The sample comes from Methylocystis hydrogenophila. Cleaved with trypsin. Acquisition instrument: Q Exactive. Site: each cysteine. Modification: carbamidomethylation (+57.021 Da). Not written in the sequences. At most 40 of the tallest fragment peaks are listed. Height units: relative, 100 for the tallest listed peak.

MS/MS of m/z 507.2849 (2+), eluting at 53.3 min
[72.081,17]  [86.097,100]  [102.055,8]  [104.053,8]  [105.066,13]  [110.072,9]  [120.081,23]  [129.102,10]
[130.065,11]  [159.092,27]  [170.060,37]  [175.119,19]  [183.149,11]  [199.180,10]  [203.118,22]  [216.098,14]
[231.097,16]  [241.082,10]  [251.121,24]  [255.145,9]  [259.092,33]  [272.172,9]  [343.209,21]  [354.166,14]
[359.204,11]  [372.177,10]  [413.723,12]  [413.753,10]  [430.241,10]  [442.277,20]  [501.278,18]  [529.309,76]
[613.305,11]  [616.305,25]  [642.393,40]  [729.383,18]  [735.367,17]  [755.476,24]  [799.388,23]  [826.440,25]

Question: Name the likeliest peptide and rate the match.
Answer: EELLSVAPR, probability 0.99

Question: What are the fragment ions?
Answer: V immonium = 72.081, L/I immonium = 86.097, a(1) = 102.055, y(1) = 175.119, a(2) = 231.097, b(2)-H2O = 241.082, y(2)-NH3 = 255.145, b(2) = 259.092, y(2) = 272.172, y(3) = 343.209, b(3)-H2O = 354.166, b(3) = 372.177, y(4) = 442.277, y(5) = 529.309, y(6) = 642.393, y(7) = 755.476

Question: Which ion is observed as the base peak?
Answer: Assignment for m/z 86.097: L/I immonium, i.e. the immonium ion of leucine or isoleucine.

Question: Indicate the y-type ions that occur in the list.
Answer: y1, y2, y3, y4, y5, y6 and y7.

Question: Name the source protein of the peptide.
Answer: Adenylosuccinate synthetase (purA, A0A9W6GUG8, Methylocystis echinoides), residues 188 to 196 (shared; other genes: 1).

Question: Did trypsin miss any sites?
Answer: There are none.